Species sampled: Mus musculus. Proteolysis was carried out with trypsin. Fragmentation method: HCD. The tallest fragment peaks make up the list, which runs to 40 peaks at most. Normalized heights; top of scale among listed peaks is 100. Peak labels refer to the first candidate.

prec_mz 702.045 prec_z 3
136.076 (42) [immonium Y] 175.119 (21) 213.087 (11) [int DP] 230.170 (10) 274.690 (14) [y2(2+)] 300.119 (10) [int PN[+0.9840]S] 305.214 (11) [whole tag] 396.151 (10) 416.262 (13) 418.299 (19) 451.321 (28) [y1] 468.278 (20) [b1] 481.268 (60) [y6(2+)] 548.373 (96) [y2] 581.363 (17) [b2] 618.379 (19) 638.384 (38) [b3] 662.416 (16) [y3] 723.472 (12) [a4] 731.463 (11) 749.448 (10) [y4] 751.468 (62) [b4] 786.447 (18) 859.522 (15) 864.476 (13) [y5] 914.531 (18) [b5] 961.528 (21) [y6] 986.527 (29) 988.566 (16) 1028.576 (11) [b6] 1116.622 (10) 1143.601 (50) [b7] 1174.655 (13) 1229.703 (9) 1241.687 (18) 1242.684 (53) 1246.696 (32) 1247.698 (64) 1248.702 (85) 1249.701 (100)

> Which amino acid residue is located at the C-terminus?
Lysine, symbol K.

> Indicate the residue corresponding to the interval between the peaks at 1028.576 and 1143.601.
The two peaks differ by 115.025; this matches aspartate (D), residue mass 115.027.

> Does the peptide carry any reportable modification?
Yes, it bears a TMTpro tag on the N-terminus, deamidation on N9 and a TMTpro tag on K13.

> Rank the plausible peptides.
[+304.2071]-YLGLYNDPN[+0.9840]SNPK[+304.2071]
Chance of being right: 98%

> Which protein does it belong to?
Electrogenic aspartate/glutamate antiporter SLC25A12, mitochondrial (Slc25a12, Q8BH59), residues 43 to 55.

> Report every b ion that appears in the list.
b1, b2, b3, b4, b5, b6 and b7.

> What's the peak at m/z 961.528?
m/z 961.528: y6, the last 6 residues (PNSNPK), charge 1+.